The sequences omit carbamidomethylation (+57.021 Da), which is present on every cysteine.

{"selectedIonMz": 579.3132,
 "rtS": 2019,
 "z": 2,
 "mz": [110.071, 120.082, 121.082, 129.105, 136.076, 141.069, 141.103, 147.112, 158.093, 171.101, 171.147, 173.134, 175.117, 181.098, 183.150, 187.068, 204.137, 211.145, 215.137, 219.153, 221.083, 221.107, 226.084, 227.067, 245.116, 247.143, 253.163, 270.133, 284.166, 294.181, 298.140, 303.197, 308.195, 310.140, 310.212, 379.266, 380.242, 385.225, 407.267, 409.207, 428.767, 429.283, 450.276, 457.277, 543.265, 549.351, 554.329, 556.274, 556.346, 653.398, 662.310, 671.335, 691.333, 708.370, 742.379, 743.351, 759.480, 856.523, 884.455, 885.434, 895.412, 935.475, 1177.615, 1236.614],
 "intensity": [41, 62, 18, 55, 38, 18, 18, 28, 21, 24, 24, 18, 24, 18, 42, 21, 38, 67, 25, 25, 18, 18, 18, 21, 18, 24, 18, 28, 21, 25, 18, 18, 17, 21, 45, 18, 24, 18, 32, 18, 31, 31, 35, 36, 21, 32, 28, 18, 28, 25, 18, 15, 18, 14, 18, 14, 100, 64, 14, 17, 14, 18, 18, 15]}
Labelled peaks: 147.11 y1, 204.14 y2, 303.20 y3, 450.28 y4, 759.48 y7, 380.24 y7++, 856.52 y8, 428.77 y8++, 187.07 b2, 708.37 b7, 308.20 internal-PPL, 310.14 internal-DPP, 310.21 internal-PLV, 407.27 internal-PPLV, 457.28 internal-PLVF, 554.33 internal-PPLVF, 556.35 internal-PLVFV, 653.40 internal-PPLVFV, 120.08 F immonium
Ranking:
  ADDPPLVFVGK (high)
Theoretical neutral mass: 1156.6128 Da; Explained intensity: 39%; Backbone bonds with an ion: 7 of 10; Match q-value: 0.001; Source protein: Cytosol aminopeptidase (LAP3, G1SFP0); Location: 272-282; Species: Oryctolagus cuniculus; Order not fixed by the main ion series: A1-D2, P5-V7

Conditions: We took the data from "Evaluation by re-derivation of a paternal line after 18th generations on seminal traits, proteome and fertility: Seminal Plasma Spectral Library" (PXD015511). The sample was obtained from Oryctolagus cuniculus. The study asks whether 18 generations of selection for daily weight gain in a paternal rabbit line changed semen traits, the seminal plasma and sperm proteome, and fertility, by comparing two groups re-derived from vitrified embryos. These runs form a spectral library: a pool of seminal plasma from both groups, split into gel slices and run in data-dependent mode to support later SWATH quantification. Experimental condition: strain: paternal line R; material: seminal plasma; extract: 1D SDS-PAGE gel slices, in-gel trypsin digest. Digestion of the proteins employed trypsin. Run on TripleTOF 5600.